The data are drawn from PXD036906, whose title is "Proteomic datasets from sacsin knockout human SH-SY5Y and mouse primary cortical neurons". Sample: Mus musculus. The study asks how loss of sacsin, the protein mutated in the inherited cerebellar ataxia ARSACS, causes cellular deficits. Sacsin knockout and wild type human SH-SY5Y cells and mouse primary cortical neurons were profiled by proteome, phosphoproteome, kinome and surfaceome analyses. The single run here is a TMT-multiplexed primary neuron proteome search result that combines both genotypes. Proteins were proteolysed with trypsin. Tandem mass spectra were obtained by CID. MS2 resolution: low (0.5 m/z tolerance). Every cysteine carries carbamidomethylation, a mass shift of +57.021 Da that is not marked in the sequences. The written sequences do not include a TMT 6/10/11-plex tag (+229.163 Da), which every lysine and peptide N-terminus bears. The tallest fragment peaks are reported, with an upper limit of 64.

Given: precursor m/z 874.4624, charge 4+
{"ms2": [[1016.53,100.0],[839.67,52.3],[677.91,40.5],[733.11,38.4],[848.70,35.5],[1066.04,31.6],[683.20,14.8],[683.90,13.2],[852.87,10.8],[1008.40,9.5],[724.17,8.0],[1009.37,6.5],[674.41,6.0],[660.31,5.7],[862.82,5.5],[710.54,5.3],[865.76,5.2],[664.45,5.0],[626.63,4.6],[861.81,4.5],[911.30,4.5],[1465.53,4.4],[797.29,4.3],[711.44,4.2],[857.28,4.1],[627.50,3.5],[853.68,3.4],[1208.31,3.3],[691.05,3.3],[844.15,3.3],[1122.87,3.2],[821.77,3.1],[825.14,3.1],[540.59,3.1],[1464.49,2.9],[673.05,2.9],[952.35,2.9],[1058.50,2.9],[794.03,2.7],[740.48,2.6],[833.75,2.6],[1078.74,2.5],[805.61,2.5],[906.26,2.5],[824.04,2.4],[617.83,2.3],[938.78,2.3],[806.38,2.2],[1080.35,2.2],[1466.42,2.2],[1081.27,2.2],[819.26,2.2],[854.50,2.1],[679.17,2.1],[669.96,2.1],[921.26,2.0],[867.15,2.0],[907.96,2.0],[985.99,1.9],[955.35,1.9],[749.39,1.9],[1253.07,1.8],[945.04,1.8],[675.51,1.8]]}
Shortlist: {"YASICQQNGIVPIVEPEILPDGDH[Oxidation]DLK": "50%", "YASICQQNGIVPIVEPEILP[Oxidation]DGDHDLK": "15%"}
Neutral mass: 3493.820 Da
Peak labels (first sequence): 664.45 -> b4; 683.20 -> b10^2; 848.70 -> y21^3; 852.87 -> y13-H2O^2; 952.35 -> b6; 1008.40 -> y16-NH3^2; 1016.53 -> y16^2; 1066.04 -> y17^2; 1122.87 -> y18^2; 1208.31 -> y20^2